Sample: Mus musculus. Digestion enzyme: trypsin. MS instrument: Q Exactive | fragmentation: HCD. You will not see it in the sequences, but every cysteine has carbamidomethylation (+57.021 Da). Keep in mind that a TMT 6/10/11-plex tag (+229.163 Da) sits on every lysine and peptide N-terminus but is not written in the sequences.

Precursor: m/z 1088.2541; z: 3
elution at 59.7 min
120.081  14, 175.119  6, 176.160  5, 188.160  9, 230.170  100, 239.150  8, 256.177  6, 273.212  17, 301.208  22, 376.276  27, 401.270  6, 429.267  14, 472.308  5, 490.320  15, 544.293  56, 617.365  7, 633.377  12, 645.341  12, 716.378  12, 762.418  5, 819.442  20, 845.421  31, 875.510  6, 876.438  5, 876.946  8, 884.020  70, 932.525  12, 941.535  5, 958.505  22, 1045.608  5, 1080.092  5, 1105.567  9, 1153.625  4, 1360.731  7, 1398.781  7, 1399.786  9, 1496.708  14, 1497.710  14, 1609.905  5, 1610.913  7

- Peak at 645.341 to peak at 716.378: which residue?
  A difference of 71.037 is observed; it matches alanine (A), residue mass 71.037.

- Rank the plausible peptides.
  AQDTAELFFEDVRLPANALLGEE(me)NK
Estimated confidence: 90%
Not ruled out: none close

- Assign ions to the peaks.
  120.081 imm F, 230.170 tag ion, 256.177 int(VR), 273.212 a1, 301.208 b1, 376.276 y1, 401.270 a2, 429.267 b2, 472.308 y2-H2O, 490.320 y2, 544.293 b3, 633.377 y3, 645.341 b4, 716.378 b5, 762.418 y4, 819.442 y5, 845.421 b6, 875.510 y14-NH3++, 876.438 b13++, 876.946 b13++ iso1, 884.020 y14++, 932.525 y6, 941.535 y15++, 958.505 b7, 1045.608 y7, 1105.567 b8, 1398.781 y11, 1399.786 y11 iso1, 1496.708 b11, 1497.710 b11 iso1

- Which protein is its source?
  Long-chain specific acyl-CoA dehydrogenase, mitochondrial (Acadl, P51174), residues 255 to 279.

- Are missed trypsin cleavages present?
  Yes; the enzyme missed 1, after R13.

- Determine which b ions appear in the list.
  b1, b2, b3, b4, b5, b6, b7, b8, b11 and b13.